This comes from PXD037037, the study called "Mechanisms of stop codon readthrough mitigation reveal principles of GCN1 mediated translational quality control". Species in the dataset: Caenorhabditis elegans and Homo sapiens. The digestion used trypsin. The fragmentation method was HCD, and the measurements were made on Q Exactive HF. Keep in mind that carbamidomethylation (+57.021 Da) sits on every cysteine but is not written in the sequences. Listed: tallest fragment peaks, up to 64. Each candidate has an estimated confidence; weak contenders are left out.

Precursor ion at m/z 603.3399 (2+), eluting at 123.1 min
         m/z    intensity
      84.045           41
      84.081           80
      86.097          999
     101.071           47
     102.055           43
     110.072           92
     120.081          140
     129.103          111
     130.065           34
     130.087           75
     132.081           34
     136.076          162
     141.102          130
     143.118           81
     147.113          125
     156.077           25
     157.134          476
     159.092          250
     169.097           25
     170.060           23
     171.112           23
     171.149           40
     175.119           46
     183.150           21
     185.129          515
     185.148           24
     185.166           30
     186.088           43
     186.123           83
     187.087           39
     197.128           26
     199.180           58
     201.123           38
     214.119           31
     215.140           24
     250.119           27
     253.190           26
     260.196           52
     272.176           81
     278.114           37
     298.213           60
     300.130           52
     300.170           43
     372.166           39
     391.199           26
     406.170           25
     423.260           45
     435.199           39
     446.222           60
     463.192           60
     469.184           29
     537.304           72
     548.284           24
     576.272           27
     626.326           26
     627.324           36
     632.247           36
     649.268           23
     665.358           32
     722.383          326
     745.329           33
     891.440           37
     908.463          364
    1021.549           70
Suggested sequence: ALIWGQNYLK
Reliability: 99%
Also possible: n/a
Modifications: none | Formula: C58H88N14O14 | Monoisotopic mass: 1204.6604 Da | Error: +4.0 ppm | Matched intensity: 76% | Organism: Caenorhabditis elegans | Observed mass: 1204.665 Da | Residues whose order the peaks leave open: A1-L2
Annotated peaks:
- 84.045: immonium Q-NH3
- 84.081: immonium K-NH3
- 86.097: immonium L/I
- 101.071: immonium Q
- 129.103: y1-H2O
- 130.087: y1-NH3
- 136.076: immonium Y
- 147.113: y1
- 157.134: a2
- 159.092: immonium W
- 185.129: b2
- 186.088: int(GQ)
- 250.119: int(NY-CO)
- 260.196: y2
- 272.176: int(IW-CO)
- 278.114: int(NY)
- 298.213: b3
- 300.130: int(GQN)
- 300.170: int(IW)
- 372.166: int(WGQ)
- 391.199: int(NYL)
- 406.170: int(QNY)
- 423.260: y3
- 446.222: y7-NH3^2
- 463.192: int(GQNY)
- 537.304: y4
- 665.358: y5
- 722.383: y6
- 891.440: y7-NH3
- 908.463: y7
- 1021.549: y8